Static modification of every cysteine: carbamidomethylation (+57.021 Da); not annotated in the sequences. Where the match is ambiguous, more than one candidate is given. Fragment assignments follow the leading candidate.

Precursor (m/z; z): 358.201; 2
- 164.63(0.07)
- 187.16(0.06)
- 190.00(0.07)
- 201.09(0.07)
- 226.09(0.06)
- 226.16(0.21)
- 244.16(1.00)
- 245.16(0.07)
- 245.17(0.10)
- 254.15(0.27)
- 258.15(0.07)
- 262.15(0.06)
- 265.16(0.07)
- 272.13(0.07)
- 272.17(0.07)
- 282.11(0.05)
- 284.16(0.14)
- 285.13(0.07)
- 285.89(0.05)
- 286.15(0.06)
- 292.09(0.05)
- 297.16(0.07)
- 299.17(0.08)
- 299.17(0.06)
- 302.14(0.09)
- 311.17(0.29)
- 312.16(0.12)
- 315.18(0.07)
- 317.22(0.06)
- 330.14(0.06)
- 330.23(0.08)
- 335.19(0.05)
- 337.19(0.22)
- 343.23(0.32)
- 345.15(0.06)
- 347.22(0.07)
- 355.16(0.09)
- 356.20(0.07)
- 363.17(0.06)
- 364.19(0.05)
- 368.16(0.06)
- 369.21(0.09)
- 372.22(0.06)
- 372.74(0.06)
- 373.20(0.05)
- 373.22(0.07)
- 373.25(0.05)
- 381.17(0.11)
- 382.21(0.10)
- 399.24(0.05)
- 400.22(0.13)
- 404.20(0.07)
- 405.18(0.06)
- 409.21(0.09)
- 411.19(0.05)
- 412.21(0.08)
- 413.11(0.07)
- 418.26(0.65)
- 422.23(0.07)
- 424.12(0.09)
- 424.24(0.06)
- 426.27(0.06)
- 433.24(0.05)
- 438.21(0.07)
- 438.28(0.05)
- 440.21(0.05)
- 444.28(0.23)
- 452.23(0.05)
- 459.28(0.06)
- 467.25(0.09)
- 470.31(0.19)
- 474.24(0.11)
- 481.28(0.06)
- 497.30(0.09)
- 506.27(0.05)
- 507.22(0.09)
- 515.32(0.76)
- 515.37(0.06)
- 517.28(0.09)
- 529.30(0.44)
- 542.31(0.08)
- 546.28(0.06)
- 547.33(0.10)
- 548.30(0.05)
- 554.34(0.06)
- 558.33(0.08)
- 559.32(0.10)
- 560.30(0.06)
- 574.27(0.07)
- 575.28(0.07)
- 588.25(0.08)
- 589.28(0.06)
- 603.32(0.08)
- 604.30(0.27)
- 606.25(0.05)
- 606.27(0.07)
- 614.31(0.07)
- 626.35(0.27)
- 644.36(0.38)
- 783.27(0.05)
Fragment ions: [(244.16, "y2"), (515.32, "y5"), (644.36, "y6"), (343.23, "y3"), (626.35, "y6-H2O"), (444.28, "y4"), (226.16, "y2-H2O"), (369.21, "int(ATVP)"), (497.30, "y5-H2O"), (302.14, "int(EAT)"), (355.16, "b4-H2O"), (201.09, "b2"), (272.13, "b3"), (426.27, "y4-H2O")]
Match: AEATVPK
Confidence in the match: 98%
Modified residues: none | Explained intensity: 32% | Protein: Propionyl-CoA carboxylase beta chain, mitochondrial (PCCB, P05166) | Taxon: Homo sapiens | Precursor neutral mass: 714.387 Da | Cleavage: one end was not made by the enzyme | Residues the ladder does not order: P6-K7

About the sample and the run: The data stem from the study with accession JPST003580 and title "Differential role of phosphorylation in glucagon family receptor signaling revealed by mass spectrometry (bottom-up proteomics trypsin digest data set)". The material is from Homo sapiens. Recorded for this sample: strain: FreeStyle 293-F; material: cells; treatment: glucagon (1-29); dose: 1 µM; time: 10 min. Digest: trypsin.